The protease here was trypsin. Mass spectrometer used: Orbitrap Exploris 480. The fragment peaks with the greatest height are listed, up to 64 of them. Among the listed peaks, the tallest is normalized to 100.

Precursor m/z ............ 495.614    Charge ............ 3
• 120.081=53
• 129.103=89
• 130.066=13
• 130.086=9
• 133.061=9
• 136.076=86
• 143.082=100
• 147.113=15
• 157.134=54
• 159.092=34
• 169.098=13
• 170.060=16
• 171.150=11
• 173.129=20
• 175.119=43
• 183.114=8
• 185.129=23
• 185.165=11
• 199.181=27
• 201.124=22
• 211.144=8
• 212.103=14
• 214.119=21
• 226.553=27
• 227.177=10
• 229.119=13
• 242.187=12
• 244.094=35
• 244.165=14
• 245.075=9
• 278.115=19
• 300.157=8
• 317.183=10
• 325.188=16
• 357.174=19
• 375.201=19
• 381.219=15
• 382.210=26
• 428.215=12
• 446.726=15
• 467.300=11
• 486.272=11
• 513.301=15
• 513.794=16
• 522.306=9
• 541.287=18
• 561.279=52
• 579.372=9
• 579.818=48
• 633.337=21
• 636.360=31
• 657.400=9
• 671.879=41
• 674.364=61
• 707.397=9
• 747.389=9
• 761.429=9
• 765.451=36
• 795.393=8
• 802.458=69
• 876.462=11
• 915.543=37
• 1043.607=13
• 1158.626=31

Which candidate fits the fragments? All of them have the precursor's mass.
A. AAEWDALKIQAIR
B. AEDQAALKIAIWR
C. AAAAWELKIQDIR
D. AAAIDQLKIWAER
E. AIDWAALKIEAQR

D, AAAIDQLKIWAER.

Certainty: high
What each peak is: 143.082 [b2], 157.134 [internal AI-CO], 159.092 [Imm-W], 175.119 [y1], 185.129 [internal AI], 201.124 [internal ID-CO], 214.119 [b3], 229.119 [internal ID], 242.187 [internal LK], 244.094 [internal DQ], 300.157 [internal AID], 375.201 [y3], 428.215 [internal AIDQ], 513.301 [y8-H2O 2+], 513.794 [y8-NH3 2+], 522.306 [y8 2+], 561.279 [y4], 579.818 [y9 2+], 636.360 [y10 2+], 671.879 [y11 2+], 674.364 [y5], 707.397 [y12 2+], 802.458 [y6], 915.543 [y7], 1043.607 [y8], 1158.626 [y9]